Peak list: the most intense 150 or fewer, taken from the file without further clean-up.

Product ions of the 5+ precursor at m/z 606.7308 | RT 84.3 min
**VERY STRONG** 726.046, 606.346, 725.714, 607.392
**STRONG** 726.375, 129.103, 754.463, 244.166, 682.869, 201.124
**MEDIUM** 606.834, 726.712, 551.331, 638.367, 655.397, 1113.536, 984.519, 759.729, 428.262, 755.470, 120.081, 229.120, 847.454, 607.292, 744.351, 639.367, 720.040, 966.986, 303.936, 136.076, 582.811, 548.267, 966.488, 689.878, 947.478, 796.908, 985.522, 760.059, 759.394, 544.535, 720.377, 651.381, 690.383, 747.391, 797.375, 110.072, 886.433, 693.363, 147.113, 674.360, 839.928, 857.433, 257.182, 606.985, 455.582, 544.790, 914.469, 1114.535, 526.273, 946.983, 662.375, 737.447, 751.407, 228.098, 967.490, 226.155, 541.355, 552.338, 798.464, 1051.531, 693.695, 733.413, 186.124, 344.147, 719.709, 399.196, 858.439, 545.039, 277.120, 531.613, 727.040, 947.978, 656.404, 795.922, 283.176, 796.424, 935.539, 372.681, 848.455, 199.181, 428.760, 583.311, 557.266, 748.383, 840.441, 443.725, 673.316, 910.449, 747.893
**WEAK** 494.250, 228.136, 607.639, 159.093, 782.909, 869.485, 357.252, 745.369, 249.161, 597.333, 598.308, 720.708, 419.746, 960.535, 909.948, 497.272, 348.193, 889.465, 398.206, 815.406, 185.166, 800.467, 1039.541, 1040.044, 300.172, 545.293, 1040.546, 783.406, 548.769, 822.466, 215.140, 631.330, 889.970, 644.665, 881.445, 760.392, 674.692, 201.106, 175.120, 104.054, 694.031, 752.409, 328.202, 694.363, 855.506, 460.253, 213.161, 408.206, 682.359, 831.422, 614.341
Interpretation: KLWLNVTPGKDVNADTILHYHQELPK
How sure: secure
PTMs: none; Precursor error: +1.4 ppm; Explained intensity: 52%; Bond coverage: 21 of 25; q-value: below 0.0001; From protein: Unconventional myosin-VIIb (Myo7b, Q99MZ6); Observed mass: 3028.618 Da
Fragment assignments: 147.11 = y1, 244.17 = y2, 357.25 = y3, 614.34 = y5, 751.41 = y6, 914.47 = y7, 1051.53 = y8, 526.27 = y8++, 582.81 = y9++, 689.88 = y11++, 460.25 = y11+++, 747.39 = y12++, 782.91 = y13++, 839.93 = y14++, 889.47 = y15++, 946.98 = y16++, 674.36 = y17+++, 1039.54 = y18++, 693.36 = y18+++, 725.71 = y19+++, 759.39 = y20+++, 428.26 = b3, 541.36 = b4, 655.40 = b5, 328.20 = b5++, 754.46 = b6, 855.51 = b7, 733.41 = b13++, 129.10 = y1-H2O, 226.16 = y2-H2O, 597.33 = y5-NH3, 831.42 = y14-NH3++, 638.37 = b5-NH3, 737.45 = b6-NH3, 419.75 = b7-NH3++, 935.54 = b8-NH3, 186.12 = int GK, 201.12 = int VT, 215.14 = int TI, 228.14 = int LN, 283.18 = int PGK, 300.17 = int LW, 398.21 = int PGKD, 497.27 = int PGKDV, 110.07 = imm. H, 136.08 = imm. Y, 159.09 = imm. W, 583.31 = y9++ isotope, 639.37 = b5-NH3 isotope, 656.40 = b5 isotope, 674.69 = y17+++ isotope, 690.38 = y11++ isotope, 693.70 = y18+++ isotope, 694.03 = y18+++ 2nd isotope, 694.36 = y18+++ 3rd isotope, 726.05 = y19+++ isotope, 726.38 = y19+++ 2nd isotope, 726.71 = y19+++ 3rd isotope, 747.89 = y12++ isotope, 752.41 = y6 isotope, 755.47 = b6 isotope, 759.73 = y20+++ isotope, 760.06 = y20+++ 2nd isotope, 760.39 = y20+++ 3rd isotope, 783.41 = y13++ isotope, 889.97 = y15++ isotope, 947.48 = y16++ isotope, 947.98 = y16++ 2nd isotope, 1040.04 = y18++ isotope, 1040.55 = y18++ 2nd isotope

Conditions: Derived from Mus musculus. Sample conditions: genotype: wild type; health: healthy. Digestion was done with trypsin. Precursors were fragmented using HCD; instrument: Q Exactive HF-X.